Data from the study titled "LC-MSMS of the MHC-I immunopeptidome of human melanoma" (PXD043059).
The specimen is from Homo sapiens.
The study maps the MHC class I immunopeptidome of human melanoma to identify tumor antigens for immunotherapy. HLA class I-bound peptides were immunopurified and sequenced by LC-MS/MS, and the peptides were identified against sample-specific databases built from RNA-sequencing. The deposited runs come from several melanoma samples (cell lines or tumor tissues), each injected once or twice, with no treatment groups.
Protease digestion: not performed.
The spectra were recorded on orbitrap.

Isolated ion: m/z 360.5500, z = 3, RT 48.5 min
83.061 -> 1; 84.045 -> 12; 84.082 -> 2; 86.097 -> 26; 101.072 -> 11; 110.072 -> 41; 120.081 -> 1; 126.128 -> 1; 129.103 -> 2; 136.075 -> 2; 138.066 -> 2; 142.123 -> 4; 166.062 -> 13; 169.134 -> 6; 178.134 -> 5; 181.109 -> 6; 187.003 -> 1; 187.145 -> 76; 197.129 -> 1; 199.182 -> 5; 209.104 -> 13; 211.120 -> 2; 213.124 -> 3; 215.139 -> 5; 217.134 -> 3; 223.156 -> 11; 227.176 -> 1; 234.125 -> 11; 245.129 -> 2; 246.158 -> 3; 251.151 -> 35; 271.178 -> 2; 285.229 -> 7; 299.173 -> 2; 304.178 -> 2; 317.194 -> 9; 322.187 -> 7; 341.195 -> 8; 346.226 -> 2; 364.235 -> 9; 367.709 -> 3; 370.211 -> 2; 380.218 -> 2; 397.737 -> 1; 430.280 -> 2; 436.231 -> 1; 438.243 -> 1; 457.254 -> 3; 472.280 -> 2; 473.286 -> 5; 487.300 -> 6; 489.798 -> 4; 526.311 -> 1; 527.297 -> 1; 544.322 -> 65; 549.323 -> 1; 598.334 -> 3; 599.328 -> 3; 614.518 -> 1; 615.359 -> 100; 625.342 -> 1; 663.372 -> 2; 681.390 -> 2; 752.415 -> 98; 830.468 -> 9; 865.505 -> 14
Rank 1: TLLHAGGLARA
Confidence: 99%
Chemical formula: C47H82N16O13
Theoretical neutral mass: 1078.6247 Da
Mass error: +3.2 ppm
Explained intensity: 79%
Backbone bonds with an ion: 9 of 10
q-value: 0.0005
Source protein: Protein ELFN1 (ELFN1, P0C7U0)
Species: Homo sapiens
Precursor neutral mass: 1078.628 Da
Order taken from the database: R10-A11
Peak labels: 86.097 = L/I immonium; 110.072 = H immonium; 181.109 = internal-HA-CO; 187.145 = a2; 197.129 = b2-H2O; 199.182 = internal-LL-CO; 209.104 = internal-HA; 215.139 = b2; 223.156 = internal-LH-CO; 227.176 = internal-LL; 246.158 = y2; 251.151 = internal-LH; 299.173 = internal-AGGL; 317.194 = y3; 322.187 = internal-LHA; 364.235 = internal-LLH; 430.280 = y4; 487.300 = y5; 489.798 = y10 2+; 527.297 = y6-NH3; 544.322 = y6; 598.334 = y7-NH3; 615.359 = y7; 752.415 = y8; 865.505 = y9